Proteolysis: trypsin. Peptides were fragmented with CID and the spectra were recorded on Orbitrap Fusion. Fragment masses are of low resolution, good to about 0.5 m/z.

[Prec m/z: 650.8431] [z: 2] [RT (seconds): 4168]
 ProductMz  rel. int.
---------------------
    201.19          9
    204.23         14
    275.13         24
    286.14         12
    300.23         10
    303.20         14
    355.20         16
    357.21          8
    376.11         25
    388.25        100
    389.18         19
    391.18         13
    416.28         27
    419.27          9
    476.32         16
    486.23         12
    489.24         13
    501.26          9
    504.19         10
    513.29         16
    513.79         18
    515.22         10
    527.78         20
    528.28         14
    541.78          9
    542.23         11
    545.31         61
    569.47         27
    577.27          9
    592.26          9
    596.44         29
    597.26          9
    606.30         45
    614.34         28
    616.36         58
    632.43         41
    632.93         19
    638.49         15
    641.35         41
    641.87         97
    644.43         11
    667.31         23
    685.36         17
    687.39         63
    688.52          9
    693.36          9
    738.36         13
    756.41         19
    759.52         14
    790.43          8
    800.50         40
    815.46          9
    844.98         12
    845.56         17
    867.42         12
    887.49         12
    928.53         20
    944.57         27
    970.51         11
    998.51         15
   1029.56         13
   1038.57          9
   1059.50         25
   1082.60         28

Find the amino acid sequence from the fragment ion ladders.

Neutral precursor mass: 1299.672 Da, from m/z 650.8431 at charge 2+.

y ladder, starting at 19.018 for water plus a proton, read from the C-terminus:
y2 303.20: +284.18 = a mass that would fit F + H, or H + M(+15.99), or K/Q + R
y3 416.28: +113.08 = L/I
y4 545.31: +129.03 = E
y5 616.36: +71.05 = A
y6 687.39: +71.03 = A
y7 800.50: +113.11 = L/I
y8 928.53: +128.03 = K/Q
y9 1029.56: +101.03 = T
Last y ion to whole peptide (MH+): 271.12 = a mass that would fit D + R

b ions: N-terminus first, starting mass one proton (1.007):
b2 201.19: +200.18 = a mass that would fit A + E, or L/I + S, or T + V
b 501.26: +300.07 = a mass that would fit H + Y, or N + W
b 614.34: +113.08 = L/I
b 685.36: +71.02 = A
b 756.41: +71.05 = A
b 998.51: +242.10 = a mass that would fit E + L/I, or K/Q + N
From the final b ion to the whole peptide (MH+ minus water): 284.16 = a mass that would fit F + H, or H + M(+15.99), or K/Q + R

Across the two ladders, b 201.19 to the complement of y 1029.56: 70.94 = A

Reading, N- to C-terminus: [gap 200.18]AT(K/Q)LAAEL[gap 284.18] (unresolved stretches are given as masses). Any L could be I.

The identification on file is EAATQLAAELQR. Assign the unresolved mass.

200.18: EA, 200.080 by calculation
284.18: QR, 284.160 by calculation
The peptide's calculated mass is 1299.678 Da.

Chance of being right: 0.99
Interpreted peaks: [(641.87, "precursor-H2O²⁺"), (687.39, "y(6)"), (545.31, "y(4)"), (616.36, "y(5)"), (800.50, "y(7)"), (1082.60, "y(10)-H2O"), (614.34, "b(6)"), (416.28, "y(3)"), (667.31, "b(7)-H2O"), (928.53, "y(8)"), (756.41, "b(8)"), (685.36, "b(7)"), (355.20, "b(4)-H2O"), (998.51, "b(10)"), (528.28, "y(4)-NH3"), (303.20, "y(2)"), (738.36, "b(8)-H2O"), (1029.56, "y(9)"), (286.14, "y(2)-NH3"), (867.42, "b(9)-H2O"), (688.52, "y(6) isotope"), (201.19, "b(2)"), (501.26, "b(5)")]